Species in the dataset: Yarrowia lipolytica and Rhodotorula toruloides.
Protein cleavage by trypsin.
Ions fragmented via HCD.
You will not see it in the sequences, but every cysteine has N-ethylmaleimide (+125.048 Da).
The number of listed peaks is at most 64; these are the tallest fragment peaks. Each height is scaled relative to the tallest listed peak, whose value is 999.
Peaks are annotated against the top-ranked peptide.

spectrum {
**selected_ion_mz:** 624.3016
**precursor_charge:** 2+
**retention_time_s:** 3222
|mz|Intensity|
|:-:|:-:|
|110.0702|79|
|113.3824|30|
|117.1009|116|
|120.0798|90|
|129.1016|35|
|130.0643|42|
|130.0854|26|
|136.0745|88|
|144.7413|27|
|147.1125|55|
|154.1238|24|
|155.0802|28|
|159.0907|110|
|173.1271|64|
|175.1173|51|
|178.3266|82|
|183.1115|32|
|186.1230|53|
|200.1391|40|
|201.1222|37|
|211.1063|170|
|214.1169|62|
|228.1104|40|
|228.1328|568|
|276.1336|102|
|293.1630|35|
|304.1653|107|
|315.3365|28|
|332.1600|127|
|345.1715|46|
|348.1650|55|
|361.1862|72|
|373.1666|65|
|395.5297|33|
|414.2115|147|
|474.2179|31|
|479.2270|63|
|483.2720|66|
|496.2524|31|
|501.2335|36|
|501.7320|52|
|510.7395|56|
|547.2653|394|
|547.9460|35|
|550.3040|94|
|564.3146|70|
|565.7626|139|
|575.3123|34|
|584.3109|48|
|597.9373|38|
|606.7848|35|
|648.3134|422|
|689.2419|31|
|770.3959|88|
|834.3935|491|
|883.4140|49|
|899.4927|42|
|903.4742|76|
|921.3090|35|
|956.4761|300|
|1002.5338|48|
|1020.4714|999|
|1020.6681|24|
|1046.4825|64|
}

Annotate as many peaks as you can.
175.12 (y1 +R), 547.27 (y4 +PM[Oxidation]Q), 648.31 (y5 +T), 834.39 (y6 +W), 1020.47 (y7 +W), 510.74 (y7^2+), 228.13 (b2 +VQ), 414.21 (b3 +W), 584.31 (y5-64), 770.40 (y6-64), 956.48 (y7-64), 501.73 (y7-18^2+), 565.76 (y8-18^2+), 211.11 (b2-17), 200.14 (a2), 345.17 (internal WW-28), 373.17 (internal WW), 159.09 (W immonium)

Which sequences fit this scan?
VQWWTPM[Oxidation]QR 98%

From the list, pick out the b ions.
b2 and b3.